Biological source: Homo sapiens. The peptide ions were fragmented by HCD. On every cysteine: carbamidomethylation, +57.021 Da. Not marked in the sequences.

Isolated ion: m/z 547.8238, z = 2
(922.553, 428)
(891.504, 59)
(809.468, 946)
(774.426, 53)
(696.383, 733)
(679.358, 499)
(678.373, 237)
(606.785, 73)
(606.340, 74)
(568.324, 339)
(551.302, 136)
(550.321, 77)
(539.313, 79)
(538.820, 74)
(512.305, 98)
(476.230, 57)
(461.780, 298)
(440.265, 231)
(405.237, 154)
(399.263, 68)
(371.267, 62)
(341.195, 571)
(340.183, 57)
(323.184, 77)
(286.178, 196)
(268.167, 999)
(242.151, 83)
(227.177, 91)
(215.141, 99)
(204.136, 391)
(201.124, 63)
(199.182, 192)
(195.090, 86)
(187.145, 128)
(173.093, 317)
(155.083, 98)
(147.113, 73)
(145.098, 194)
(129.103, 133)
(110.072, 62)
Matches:
- ATLLQQVHGK 0.99
Formula: C48H83N15O14
Theoretical neutral mass: 1093.6244 Da
Precursor mass error: +7.9 ppm
Matched intensity: 93%
Source protein: tRNA wybutosine-synthesizing protein 2 homolog (TRMT12, Q53H54)
Organism: Homo sapiens
Measured neutral mass: 1093.633 Da
Peak assignments: 268.17 b3-H2O+, 809.47 y7+, 696.38 y6+, 341.20 y3+, 679.36 y6-NH3+, 922.55 y8+, 204.14 y2+, 568.32 y5+, 173.09 b2+, 461.78 y8++, 440.27 y4+, 286.18 b3+, 145.10 a2+, 199.18 int LL-CO, 405.24 y7++, 551.30 y5-NH3+, 129.10 y1-H2O+, 187.15 int TL-CO, 215.14 int TL, 155.08 b2-H2O+, 512.31 y9++, 227.18 int LL, 195.09 int HG, 242.15 int LQ, 539.31 precursor-NH3++, 323.18 y3-H2O+, 538.82 precursor-H2O++, 147.11 y1+, 399.26 b4+, 371.27 a4+, 110.07 imm H, 891.50 b8+, 340.18 y6-NH3++